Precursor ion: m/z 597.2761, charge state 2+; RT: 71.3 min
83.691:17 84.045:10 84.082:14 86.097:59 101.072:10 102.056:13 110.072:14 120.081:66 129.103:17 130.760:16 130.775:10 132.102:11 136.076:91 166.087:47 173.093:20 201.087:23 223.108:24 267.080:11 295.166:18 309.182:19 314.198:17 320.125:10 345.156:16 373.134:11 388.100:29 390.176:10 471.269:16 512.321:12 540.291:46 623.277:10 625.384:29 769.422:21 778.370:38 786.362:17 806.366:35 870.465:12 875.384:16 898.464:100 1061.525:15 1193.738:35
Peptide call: AEGDISNVANGF [90%]
Modified residues: none
Formula: C50H76N14O20
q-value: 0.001
Protein: Ataxin-10 (ATXN10, Q9UBB4)
Species: Homo sapiens
Assignments:
imm. E-H2O 84.045
imm. L/I 86.097
imm. E 102.056
imm. F 120.081
y(1) 166.087
a(2) 173.093
b(2) 201.087
y(2) 223.108
y(3)-NH3 320.125
b(4) 373.134
y(4)-H2O 390.176
b(8) 786.362

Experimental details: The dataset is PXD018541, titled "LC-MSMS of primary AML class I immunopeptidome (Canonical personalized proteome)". The sample was obtained from Homo sapiens. The analysis was done without digesting the sample with a protease. The measurements were made on Q Exactive HF.